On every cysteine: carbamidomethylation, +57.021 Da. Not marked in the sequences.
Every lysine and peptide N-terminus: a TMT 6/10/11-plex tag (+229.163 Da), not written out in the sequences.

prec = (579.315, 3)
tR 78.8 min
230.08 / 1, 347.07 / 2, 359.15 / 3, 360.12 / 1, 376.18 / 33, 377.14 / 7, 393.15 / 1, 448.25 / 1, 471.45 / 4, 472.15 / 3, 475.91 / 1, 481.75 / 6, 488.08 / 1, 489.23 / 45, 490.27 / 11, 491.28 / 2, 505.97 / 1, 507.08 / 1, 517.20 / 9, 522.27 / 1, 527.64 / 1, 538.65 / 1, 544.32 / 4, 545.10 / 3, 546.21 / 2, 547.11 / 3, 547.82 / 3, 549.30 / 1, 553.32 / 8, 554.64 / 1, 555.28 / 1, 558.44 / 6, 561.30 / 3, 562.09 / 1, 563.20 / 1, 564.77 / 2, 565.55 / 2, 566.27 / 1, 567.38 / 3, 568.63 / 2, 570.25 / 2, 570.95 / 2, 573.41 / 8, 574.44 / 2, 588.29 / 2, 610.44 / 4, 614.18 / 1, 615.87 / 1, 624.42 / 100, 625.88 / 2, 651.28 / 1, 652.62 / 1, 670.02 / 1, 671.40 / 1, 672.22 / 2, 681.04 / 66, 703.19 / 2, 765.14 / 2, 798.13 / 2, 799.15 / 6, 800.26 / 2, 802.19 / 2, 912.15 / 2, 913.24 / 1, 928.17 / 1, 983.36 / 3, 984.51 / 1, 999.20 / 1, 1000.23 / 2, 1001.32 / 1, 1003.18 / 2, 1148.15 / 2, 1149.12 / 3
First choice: LNSEECADVLK [0.99]
Modifications: only the fixed ones; Calculated mass: 1734.9228 Da; Intensity explained: 70%; Cleavages seen: 6 of 10; Source protein: WD repeat-containing protein 11 (Wdr11, Q8K1X1); Protein positions: 1099-1109; Organism: Mus musculus; Neutral mass: 1734.923 Da; Stretches of unproven order: L1-S3, D8-V9
Ions assigned: y1-17 (359.15), y1 (376.18), y1+i (377.14), b6(2+) (481.75), y2 (489.23), y2+i (490.27), b7(2+) (517.20), b3 (544.32), y3-18 (570.25), prec-18(3+) (573.41), b9(2+) (624.42), b10(2+) (681.04), b5 (802.19)

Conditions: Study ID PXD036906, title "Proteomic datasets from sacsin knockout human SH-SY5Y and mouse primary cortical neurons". Source species: Mus musculus. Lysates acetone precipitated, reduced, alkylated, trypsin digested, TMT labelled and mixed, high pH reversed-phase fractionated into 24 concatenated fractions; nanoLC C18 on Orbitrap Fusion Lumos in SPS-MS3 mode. Digestion was done with trypsin. The method of fragmentation was CID. Fragment tolerance: 0.5 m/z.